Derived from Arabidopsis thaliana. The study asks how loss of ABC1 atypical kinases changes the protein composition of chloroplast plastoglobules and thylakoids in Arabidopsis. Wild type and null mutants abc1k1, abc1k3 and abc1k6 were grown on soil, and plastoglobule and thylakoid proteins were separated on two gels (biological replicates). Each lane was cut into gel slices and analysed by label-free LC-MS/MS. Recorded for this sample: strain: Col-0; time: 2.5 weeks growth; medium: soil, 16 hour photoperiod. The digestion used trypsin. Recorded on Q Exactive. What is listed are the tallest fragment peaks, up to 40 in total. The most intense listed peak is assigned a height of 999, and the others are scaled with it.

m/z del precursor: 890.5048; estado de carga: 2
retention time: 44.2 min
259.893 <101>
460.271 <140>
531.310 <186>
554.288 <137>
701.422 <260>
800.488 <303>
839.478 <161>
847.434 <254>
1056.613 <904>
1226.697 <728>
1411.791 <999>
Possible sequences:
* TGPLGQGIANAVGLALAEK [90%]
Modified residues: none
Molecular formula: C78H134N22O25
Precursor error: +3.4 ppm
Explained intensity: 88%
Bonds covered: 7 of 18
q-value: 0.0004
Peptide ends: one end was not made by the enzyme
Order not shown by the fragments: T1-L4, G5-Q6, G7-I8, A9-A11, G13-L14, L16-K19
Peak identities:
1411.791  y15
1056.613  y11
1226.697  y13
800.488  y8
701.422  y7
531.310  y5
460.271  y4
554.288  b6